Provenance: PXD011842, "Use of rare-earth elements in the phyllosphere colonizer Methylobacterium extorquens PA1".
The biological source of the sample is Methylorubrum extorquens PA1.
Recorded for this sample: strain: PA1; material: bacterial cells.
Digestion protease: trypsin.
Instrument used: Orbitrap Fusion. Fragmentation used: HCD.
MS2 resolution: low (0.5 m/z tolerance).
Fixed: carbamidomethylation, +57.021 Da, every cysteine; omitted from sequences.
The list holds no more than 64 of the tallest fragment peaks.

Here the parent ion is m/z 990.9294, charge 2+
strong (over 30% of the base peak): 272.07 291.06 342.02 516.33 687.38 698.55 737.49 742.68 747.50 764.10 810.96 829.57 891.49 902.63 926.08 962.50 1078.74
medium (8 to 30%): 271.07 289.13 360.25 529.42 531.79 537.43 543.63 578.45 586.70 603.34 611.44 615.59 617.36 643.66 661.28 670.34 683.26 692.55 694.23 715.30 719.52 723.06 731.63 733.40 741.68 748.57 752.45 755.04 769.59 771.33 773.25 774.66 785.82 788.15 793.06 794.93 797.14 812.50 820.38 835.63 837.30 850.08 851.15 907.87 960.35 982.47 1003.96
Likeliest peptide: (carb)-SGTANSTGANDAGSGSSPGASGK (tentative)
Observed mass: 1979.844 Da
Annotated peaks: y6 516.33, y9 747.50, y11 891.49, y12 962.50, y22++ 926.08, b3-H2O 271.07, b3 289.13, y7 603.34, y9 M+1 748.57, b4 360.25